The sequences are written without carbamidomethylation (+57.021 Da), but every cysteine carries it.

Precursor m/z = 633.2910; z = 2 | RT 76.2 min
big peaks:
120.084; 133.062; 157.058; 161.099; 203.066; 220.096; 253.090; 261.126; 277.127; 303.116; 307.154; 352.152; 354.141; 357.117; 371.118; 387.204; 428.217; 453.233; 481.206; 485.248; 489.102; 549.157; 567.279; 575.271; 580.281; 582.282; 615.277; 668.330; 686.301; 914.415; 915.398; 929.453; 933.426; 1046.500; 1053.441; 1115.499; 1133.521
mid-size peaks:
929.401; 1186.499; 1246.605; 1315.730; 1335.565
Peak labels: 133.06 is y1, 220.10 is y2, 686.30 is y6, 914.42 is y8, 481.21 is b4, 580.28 is b5, 933.43 is b8, 1046.50 is b9, 1133.52 is b10, 567.28 is b10^2, 203.07 is y2-NH3, 915.40 is b8-H2O, 1115.50 is b10-H2O, 354.14 is internal-THD, 120.08 is immonium F
Proposed peptide: GFFEVTHDISN
ID confidence: almost certain, 98%
Modified residues: none; Molecular formula: C57H80N14O19; Explained intensity: 50%; Precursor neutral mass: 1264.567 Da; Peptide ends: one end was not made by the enzyme; Order not shown by the fragments: G1-F3, T6-D8

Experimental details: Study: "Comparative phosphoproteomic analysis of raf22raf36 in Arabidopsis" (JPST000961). The sample originates from Arabidopsis thaliana. Cleaved with trypsin. Data acquired on TripleTOF 5600.